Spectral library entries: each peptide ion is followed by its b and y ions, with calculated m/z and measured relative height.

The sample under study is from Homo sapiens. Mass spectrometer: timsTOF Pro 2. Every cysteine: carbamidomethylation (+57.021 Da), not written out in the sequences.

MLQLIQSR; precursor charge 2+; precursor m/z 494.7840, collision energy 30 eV
373.19	60	b3
390.21	47	y3
503.29	75	y4
616.38	100	y5
727.42	45	b6
744.44	74	y6
857.52	10	y7

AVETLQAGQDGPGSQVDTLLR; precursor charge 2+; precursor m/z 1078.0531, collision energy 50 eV
401.20	100	b4
401.29	72	y3
502.33	65	y4
617.36	58	y5
642.35	49	b6
713.38	53	b7
716.43	97	y6
844.49	65	y7
898.46	86	b9
1013.49	44	b10
1070.51	73	b11
1085.59	43	y10
1142.62	61	y11
1257.64	63	y12
1442.72	74	y14
1641.82	24	y16

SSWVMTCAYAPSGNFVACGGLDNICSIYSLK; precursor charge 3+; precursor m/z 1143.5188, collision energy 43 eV
347.23	53	y3
361.15	29	b3
460.22	30	b4
510.29	26	y4
591.26	34	b5
623.38	44	y5
692.31	32	b6
710.41	36	y6
720.36	51	y13(2+)
800.38	73	y14(2+)
835.90	39	y15(2+)
852.34	30	b7
870.44	32	y7
885.43	51	y16(2+)
923.38	29	b8
983.52	19	y8
1015.99	40	y18(2+)
1086.44	28	b9
1097.57	9	y9
1136.54	40	y21(2+)
1157.48	30	b10
1172.06	100	y22(2+)
1212.59	17	y10
1253.59	38	y23(2+)

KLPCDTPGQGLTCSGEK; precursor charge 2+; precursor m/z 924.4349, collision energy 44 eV
333.18	100	y3
580.24	71	y5
614.30	62	b5
681.29	55	y6
851.39	30	y8
997.48	45	b9
1036.47	48	y10
1133.53	77	y11
1167.58	38	b11
1234.57	18	y12

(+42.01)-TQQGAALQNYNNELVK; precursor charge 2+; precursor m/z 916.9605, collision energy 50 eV
272.12	28	b2
400.18	32	b3
457.20	71	b4
488.31	21	y4
528.24	100	b5
599.28	33	b6
602.35	25	y5
712.36	56	b7
716.39	19	y6
879.46	30	y7
993.50	34	y8
1117.53	26	b10
1121.56	63	y9
1234.64	21	y10
1305.68	23	y11
1376.72	23	y12
1433.74	17	y13

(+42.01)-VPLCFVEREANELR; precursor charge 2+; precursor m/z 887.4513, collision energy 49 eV
288.20	19	y2
417.25	22	y3
531.29	24	y4
602.33	33	y5
887.43	100	b7
887.47	33	y7
1599.78	9	b13